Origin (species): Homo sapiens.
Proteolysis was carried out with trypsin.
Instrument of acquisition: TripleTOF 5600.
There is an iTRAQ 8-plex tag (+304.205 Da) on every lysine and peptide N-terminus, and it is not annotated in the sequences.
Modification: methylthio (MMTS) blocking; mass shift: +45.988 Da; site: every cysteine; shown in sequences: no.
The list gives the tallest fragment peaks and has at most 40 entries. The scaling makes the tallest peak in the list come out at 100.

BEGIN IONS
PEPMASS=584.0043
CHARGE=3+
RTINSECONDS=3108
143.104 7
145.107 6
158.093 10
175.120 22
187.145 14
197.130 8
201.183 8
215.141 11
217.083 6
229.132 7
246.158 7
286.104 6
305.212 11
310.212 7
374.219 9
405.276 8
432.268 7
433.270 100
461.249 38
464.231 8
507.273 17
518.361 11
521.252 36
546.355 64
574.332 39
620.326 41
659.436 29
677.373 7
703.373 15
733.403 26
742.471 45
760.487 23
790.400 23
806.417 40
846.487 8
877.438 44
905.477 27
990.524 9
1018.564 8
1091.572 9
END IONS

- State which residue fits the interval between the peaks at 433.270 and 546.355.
  Taking the difference yields 113.085, in agreement with leucine or isoleucine (L/I), residue mass 113.084.

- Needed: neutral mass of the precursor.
  (m/z − 1.00728) × 3 = 1748.991 Da.

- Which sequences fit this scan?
    QLLTLSSELSQAR - high

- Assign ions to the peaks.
  175.120: y1 +R, 246.158: y2 +A, 374.219: y3 +Q, 461.249: y4 +S, 574.332: y5 +L, 703.373: y6 +E, 790.400: y7 +S, 877.438: y8 +S, 990.524: y9 +L, 1091.572: y10 +T, 433.270: b1 +Q, 546.355: b2 +L, 659.436: b3 +L, 760.487: b4 +T, 158.093: y1-NH3, 229.132: y2-NH3, 742.471: b4-H2O, 405.276: a1, 518.361: a2, 187.145: internal LT-CO, 197.130: internal LT-H2O, 215.141: internal LT, 217.083: internal SE, 305.212: whole tag

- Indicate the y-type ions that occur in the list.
  y1, y2, y3, y4, y5, y6, y7, y8, y9 and y10.

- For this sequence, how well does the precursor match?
  Theoretical m/z 584.0052; mass error -1.6 ppm.

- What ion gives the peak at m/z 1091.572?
  You are looking at y10 at m/z 1091.572, which corresponds to the last 10 residues (TLSSELSQAR), charge 1+.

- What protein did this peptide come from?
  Ezrin (EZR, P15311), residues 530 to 542.